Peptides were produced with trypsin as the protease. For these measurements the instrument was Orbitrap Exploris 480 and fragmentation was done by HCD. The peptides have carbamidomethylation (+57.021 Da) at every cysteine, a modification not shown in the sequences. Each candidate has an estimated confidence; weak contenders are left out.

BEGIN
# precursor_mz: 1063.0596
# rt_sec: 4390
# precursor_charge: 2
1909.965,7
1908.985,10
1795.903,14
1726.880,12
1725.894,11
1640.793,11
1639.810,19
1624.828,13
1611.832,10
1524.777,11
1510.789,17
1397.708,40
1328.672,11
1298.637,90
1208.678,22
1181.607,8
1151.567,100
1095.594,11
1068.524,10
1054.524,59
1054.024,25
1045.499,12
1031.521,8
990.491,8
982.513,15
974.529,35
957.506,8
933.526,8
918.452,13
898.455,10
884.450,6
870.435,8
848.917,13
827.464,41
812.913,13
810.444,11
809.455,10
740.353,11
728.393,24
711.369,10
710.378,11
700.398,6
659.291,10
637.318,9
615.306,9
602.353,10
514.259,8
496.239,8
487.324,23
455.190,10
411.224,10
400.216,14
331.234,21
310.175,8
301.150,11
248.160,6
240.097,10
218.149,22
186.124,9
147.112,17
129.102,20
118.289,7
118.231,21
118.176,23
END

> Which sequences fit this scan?
#1 GKDVNTLVFPNLSSANSAYK [fairly confident]

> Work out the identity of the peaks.
129.102 y1-H2O, 147.112 y1, 186.124 b2, 301.150 b3, 310.175 y2, 400.216 b4, 514.259 b5, 615.306 b6, 700.398 a7, 710.378 b7-H2O, 711.369 b7-NH3, 728.393 b7, 740.353 y7, 809.455 b8-H2O, 827.464 b8, 957.506 b9-NH3, 974.529 b9, 1054.524 y10, 1151.567 y11, 1298.637 y12, 1397.708 y13, 1510.789 y14, 1611.832 y15, 1725.894 y16, 1726.880 b17-H2O
Probably co-isolated: EQENPAQFLAEKEAEYTK (2+, m/z 1063.00): 248.160 y2, 411.224 y3, 1068.524 y9, 1181.607 y10, 1328.672 y11, 1624.828 y14